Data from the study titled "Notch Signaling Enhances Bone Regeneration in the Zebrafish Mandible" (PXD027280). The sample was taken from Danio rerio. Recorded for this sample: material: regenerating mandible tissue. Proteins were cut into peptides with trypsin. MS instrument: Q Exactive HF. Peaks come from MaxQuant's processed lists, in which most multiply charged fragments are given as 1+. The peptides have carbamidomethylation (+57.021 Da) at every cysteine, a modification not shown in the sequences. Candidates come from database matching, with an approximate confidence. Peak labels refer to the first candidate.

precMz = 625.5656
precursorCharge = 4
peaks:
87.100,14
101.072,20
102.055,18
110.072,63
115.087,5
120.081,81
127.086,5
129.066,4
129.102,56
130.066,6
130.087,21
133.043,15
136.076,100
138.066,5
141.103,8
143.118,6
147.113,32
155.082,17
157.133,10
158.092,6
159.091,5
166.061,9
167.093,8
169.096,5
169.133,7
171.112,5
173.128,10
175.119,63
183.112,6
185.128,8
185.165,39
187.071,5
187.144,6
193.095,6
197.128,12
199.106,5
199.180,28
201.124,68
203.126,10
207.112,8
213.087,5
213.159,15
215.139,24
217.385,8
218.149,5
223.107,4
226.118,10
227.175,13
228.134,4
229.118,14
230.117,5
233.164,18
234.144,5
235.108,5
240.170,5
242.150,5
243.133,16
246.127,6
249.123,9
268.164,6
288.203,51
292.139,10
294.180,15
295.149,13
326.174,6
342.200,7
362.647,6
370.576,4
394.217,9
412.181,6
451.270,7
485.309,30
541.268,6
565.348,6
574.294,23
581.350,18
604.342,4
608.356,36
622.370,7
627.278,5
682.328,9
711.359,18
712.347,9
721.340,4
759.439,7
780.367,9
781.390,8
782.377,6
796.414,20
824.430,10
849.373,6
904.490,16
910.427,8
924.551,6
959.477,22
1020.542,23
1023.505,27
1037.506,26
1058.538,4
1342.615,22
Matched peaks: 175.119: y1 +R; 288.203: y2 +L; 574.294: y6; 711.359: y7 +H; 824.430: y8 +L; 541.268: y10 2+ +EQ; 1342.615: y12 +TC; 721.340: y13 2+ +V; 796.414: b8; 959.477: b9 +Y; 1058.538: b10 +V; 158.092: y1-NH3; 712.347: y13-H2O 2+; 342.200: int DIL; 101.072: imm. Q; 102.055: imm. E; 110.072: imm. H; 133.043: imm. C(cam); 136.076: imm. Y
Rank 1: KPN(+0.98)GDILGYVVTCEQLHGGGDLR
Match confidence: 0.80